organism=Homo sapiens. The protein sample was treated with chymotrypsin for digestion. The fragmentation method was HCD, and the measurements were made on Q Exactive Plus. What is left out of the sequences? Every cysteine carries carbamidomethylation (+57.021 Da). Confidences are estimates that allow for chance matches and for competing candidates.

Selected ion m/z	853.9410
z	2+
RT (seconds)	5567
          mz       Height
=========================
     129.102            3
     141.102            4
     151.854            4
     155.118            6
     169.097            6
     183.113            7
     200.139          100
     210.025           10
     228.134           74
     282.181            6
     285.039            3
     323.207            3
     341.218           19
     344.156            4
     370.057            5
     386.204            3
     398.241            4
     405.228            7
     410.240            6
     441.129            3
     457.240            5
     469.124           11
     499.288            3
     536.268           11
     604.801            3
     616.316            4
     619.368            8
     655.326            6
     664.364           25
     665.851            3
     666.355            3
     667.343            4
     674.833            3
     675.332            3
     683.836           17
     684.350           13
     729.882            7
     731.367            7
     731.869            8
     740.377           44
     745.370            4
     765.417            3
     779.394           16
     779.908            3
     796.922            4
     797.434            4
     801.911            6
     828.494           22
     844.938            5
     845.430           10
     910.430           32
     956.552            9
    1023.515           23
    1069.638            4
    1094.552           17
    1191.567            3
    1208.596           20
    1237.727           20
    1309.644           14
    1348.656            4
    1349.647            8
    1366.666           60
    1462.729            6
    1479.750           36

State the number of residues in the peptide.
It contains 15 residues.

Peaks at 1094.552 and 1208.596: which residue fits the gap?
The step is 114.044; asparagine (N) has residue mass 114.043 and matches it.

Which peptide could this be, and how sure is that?
NILGTNAIMDKMRVM
Match probability: 99%
Competing matches: nothing close

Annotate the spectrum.
y3+ +RVM	405.228
y4+ +M	536.268
y5+ +K	664.364
y6+ +D	779.394
y7+ +M	910.430
y8+ +I	1023.515
y9+ +A	1094.552
y10+ +N	1208.596
y10++	604.801
y11+ +T	1309.644
y11++	655.326
y12+ +G	1366.666
y12++	683.836
y13+ +L	1479.750
y13++	740.377
y14++ +I	796.922
b2+ +NI	228.134
b3+ +L	341.218
b4+ +G	398.241
b5+ +T	499.288
b13++	729.882
y10-NH3+	1191.567
y12-H2O+	1348.656
y12-NH3+	1349.647
y12-H2O++	674.833
y13-NH3+	1462.729
y13-H2O++	731.367
y13-NH3++	731.869
b3-H2O+	323.207
b7-H2O+	666.355
b7-NH3+	667.343
a2+	200.139
p-H2O++	844.938
p-NH3++	845.430
int. GTNA	344.156
int. LGTN	386.204
y12-H2O++ isotope	675.332

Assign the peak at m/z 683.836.
That's y12++ at m/z 683.836, in other words the last 12 residues (GTNAIMDKMRVM), charge 2+.

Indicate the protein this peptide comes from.
Heterogeneous nuclear ribonucleoprotein U-like protein 1 (HNRNPUL1, Q9BUJ2), residues 451 to 465.

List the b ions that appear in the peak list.
b2, b3, b4, b5 and b13.